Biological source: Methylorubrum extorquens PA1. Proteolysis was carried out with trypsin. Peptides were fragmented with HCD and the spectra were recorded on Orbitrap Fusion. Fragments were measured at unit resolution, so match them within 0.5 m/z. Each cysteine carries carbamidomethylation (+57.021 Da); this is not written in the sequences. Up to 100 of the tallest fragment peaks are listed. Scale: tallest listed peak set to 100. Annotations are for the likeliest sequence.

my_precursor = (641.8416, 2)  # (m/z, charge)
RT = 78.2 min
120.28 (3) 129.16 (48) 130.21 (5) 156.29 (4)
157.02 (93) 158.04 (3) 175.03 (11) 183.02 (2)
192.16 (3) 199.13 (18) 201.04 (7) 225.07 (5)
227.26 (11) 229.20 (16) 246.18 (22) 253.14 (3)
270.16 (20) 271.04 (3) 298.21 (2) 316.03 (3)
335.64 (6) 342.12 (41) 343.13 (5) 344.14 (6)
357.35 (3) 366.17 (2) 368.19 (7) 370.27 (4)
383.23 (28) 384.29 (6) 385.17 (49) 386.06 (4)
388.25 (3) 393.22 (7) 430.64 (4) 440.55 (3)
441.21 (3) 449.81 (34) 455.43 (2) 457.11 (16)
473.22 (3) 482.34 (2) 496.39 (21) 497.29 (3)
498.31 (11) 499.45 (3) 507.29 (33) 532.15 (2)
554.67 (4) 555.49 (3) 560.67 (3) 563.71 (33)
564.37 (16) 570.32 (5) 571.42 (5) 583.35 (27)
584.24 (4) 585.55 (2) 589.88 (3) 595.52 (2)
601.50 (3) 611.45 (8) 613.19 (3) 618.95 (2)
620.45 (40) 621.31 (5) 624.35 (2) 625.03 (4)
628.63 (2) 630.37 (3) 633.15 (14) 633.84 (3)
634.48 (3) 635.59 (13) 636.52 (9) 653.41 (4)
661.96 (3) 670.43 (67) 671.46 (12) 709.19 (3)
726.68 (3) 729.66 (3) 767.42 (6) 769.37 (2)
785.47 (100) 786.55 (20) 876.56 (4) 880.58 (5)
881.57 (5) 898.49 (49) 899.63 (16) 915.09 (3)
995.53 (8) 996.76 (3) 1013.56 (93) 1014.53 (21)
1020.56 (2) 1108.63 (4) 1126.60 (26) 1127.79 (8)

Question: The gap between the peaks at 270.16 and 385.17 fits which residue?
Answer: The match is aspartate (D): gap 115.01, residue mass 115.03.

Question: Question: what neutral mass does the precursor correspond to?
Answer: 1281.669 Da, i.e. (m/z − 1.00728) × 2.

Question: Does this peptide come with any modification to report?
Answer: Yes. Modification list: carbamylation on the N-terminus.

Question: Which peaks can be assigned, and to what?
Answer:
y1: 175.03
y2: 246.18
y3: 383.23
y4: 496.39
y5: 583.35
y6: 670.43
y7: 785.47
y8: 898.49
y8^2+: 449.81
y9: 1013.56
y9^2+: 507.29
y10: 1126.60
y10^2+: 563.71
b1: 157.02
b2: 270.16
b3: 385.17
b4: 498.31
y2-17: 229.20
y3-17: 366.17
y6-17: 653.41
y7-18: 767.42
y9-18: 995.53
b7-18: 769.37
a1: 129.16
parent-18^2+: 633.15
y3 13C: 384.29
b3 13C: 386.06
y4 13C: 497.29
b4 13C: 499.45
y5 13C: 584.24
y6 13C: 671.46
y7 13C: 786.55
y8 13C: 899.63
y9 13C: 1014.53
y10 13C: 1127.79

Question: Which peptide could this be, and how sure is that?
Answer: (+43.01)-LLDLDSSLHAR 85%